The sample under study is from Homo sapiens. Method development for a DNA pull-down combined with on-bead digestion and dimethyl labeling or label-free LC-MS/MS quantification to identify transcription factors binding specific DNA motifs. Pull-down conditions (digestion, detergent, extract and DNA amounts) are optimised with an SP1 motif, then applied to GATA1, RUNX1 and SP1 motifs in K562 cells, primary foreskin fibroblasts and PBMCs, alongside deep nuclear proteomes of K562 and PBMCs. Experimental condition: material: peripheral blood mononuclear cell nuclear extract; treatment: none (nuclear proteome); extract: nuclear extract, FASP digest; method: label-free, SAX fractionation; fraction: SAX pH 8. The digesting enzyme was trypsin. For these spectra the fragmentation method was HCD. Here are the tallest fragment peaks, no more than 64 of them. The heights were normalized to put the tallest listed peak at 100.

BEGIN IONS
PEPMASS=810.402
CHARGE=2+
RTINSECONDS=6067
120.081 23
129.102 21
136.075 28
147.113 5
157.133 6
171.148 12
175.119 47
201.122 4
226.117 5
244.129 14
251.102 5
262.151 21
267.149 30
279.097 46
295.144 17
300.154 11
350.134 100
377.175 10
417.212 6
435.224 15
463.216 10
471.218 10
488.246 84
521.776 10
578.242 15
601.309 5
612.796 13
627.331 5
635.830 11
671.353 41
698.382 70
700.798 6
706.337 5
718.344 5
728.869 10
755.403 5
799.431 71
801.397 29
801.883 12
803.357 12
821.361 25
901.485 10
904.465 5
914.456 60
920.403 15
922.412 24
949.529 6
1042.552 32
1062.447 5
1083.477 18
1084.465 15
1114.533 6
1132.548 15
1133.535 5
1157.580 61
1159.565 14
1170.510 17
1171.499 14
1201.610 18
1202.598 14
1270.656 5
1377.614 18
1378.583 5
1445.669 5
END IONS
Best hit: YDAIDKDTPIPTDR
Posterior probability: 99%
Modifications: none | Formula: C70H110N18O26 | Monoisotopic mass: 1618.7839 Da | Share of listed intensity explained: 70% | Protein match: TBC domain-containing protein kinase-like protein (TBCK, Q8TEA7) | Protein positions: 490-503 | Organism: Homo sapiens | Precursor neutral mass: 1618.789 Da
Explained peaks:
mz,ion
175.12,y1
488.25,y4
698.38,y6
799.43,y7
914.46,y8
1042.55,y9
521.78,y9++
1157.58,y10
1270.66,y11
635.83,y11++
671.35,y12++
728.87,y13++
279.10,b2
350.13,b3
463.22,b4
578.24,b5
706.34,b6
821.36,b7
922.41,b8
1132.55,b10
1445.67,b13
471.22,y4-NH3
803.36,b7-H2O
1114.53,b10-H2O
251.10,a2
435.22,a4
801.40,precursor-H2O++
801.88,precursor-NH3++
244.13,internal DK
300.15,internal DAI
136.08,imm. Y